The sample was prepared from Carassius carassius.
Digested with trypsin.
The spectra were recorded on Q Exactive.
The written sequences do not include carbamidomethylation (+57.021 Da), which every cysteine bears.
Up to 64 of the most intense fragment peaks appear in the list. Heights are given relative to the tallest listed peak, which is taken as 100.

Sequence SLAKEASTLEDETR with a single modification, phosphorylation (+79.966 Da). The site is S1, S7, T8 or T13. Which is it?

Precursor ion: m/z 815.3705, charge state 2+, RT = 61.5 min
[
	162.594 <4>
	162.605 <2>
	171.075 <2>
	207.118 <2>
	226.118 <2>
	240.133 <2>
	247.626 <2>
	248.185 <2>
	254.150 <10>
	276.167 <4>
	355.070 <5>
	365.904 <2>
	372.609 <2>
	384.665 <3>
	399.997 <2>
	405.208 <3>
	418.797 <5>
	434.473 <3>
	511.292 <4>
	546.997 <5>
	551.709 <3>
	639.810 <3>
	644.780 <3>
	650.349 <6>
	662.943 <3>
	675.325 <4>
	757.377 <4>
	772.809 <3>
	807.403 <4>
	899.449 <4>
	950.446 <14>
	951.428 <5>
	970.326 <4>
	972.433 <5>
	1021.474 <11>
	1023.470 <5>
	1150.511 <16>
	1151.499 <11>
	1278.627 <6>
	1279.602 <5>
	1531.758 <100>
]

The evidence from y8 at 950.446, y9 at 1021.474 and y10 at 1150.511 fits S1 and not S7. Compatible with y8 at 950.446, y9 at 1021.474 and y10 at 1150.511: S1. Not compatible: T8. Putting the modification on S1 matches y8 at 950.446, y9 at 1021.474 and y10 at 1150.511; putting it on T13 does not. The site is S1, and the peptide is written S[Phospho]LAKEASTLEDETR.

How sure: 0.99
Peak assignments:
254.150: b3-H3PO4
276.167: y2
405.208: y3
511.292: b5-H3PO4
639.810: y11++
675.325: y12++
950.446: y8
1021.474: y9
1150.511: y10
1278.627: y11